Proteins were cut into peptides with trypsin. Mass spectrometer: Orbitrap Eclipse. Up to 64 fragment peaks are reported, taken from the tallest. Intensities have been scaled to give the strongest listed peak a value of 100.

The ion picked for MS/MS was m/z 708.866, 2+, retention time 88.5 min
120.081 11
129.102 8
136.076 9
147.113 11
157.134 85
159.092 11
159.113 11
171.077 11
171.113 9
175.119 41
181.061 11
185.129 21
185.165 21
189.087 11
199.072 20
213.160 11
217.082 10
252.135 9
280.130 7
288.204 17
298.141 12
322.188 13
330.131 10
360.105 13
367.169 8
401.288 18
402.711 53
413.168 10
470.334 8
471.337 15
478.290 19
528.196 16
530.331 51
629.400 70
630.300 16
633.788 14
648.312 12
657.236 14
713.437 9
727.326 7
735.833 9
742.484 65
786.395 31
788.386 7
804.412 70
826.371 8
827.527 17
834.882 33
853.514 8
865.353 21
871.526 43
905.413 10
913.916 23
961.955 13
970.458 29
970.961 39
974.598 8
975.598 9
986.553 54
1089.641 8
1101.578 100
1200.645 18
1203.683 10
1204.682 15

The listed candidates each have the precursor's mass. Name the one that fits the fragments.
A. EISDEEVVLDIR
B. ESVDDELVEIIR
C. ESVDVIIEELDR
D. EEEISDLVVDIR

Chosen: B (ESVDDELVEIIR). Counting the matched b and y ions gives 2 for A, 11 for B, 5 for C and 2 for D.

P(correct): 0.99
Ion assignments: 1101.578 -> y(9); 629.400 -> y(5); 742.484 -> y(6); 986.553 -> y(8); 530.331 -> y(4); 871.526 -> y(7); 175.119 -> y(1); 185.165 -> int. LV-CO; 199.072 -> b(2)-H2O; 401.288 -> y(3); 1200.645 -> y(10); 288.204 -> y(2); 528.196 -> b(5)-H2O; 657.236 -> b(6)-H2O; 360.105 -> int. DDE; 298.141 -> b(3)-H2O; 213.160 -> int. LV; 189.087 -> a(2); 217.082 -> b(2); 330.131 -> int. VDD; 413.168 -> b(4)-H2O; 853.514 -> y(7)-H2O